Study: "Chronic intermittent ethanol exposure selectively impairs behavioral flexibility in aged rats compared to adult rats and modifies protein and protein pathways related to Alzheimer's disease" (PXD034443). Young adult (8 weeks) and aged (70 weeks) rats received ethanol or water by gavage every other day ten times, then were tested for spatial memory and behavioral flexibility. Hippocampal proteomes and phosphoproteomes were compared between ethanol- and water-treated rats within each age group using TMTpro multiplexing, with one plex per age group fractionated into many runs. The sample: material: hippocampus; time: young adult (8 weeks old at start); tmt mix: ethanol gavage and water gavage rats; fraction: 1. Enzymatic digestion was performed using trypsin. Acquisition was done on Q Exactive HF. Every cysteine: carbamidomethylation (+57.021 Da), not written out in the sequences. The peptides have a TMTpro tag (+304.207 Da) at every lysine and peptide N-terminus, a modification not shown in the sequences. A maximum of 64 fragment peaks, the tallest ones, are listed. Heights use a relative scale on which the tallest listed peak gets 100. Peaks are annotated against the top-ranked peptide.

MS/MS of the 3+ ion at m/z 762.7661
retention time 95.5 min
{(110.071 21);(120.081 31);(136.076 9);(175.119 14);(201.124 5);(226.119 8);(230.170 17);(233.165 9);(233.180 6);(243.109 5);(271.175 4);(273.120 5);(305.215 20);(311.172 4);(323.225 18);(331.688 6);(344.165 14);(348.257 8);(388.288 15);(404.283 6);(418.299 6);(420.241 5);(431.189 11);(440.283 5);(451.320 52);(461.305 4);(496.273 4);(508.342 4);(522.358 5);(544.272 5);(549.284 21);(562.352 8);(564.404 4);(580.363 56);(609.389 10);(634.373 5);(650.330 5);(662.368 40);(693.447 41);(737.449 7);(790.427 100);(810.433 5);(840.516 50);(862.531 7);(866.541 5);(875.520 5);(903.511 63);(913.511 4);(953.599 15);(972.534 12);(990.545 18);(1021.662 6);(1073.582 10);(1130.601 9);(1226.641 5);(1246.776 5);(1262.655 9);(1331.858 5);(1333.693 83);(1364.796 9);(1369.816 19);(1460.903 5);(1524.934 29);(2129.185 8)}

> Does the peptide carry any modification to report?
No, none.

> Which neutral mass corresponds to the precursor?
Evaluating 3 × (m/z − 1.00728) gives 2285.276 Da.

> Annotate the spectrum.
  451.320 y1 +K
  580.363 y2 +E
  693.447 y3 +I
  840.516 y4 +F
  953.599 y5 +L
  420.241 b1 +D
  549.284 b2 +E
  662.368 b3 +I
  790.427 b4 +Q
  903.511 b5 +I
  990.545 b6 +S
  1262.655 b9 +TGN
  1333.693 b10 +A
  562.352 y2-H2O
  972.534 b6-H2O
  1073.582 b7-H2O
  1130.601 b8-H2O
  634.373 a3
  875.520 a5
  201.124 internal IS
  243.109 internal GNA
  273.120 internal TGN
  120.081 imm(F)
  305.215 intact tag

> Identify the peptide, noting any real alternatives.
DEIQISTGNALFIEK [very high, 99%]

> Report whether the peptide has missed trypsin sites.
Missed cleavages: none.

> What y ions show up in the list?
y1, y2, y3, y4 and y5.

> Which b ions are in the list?
b1, b2, b3, b4, b5, b6, b9 and b10.

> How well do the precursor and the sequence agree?
Against the calculated m/z of 762.7661, the error is 0.0 ppm.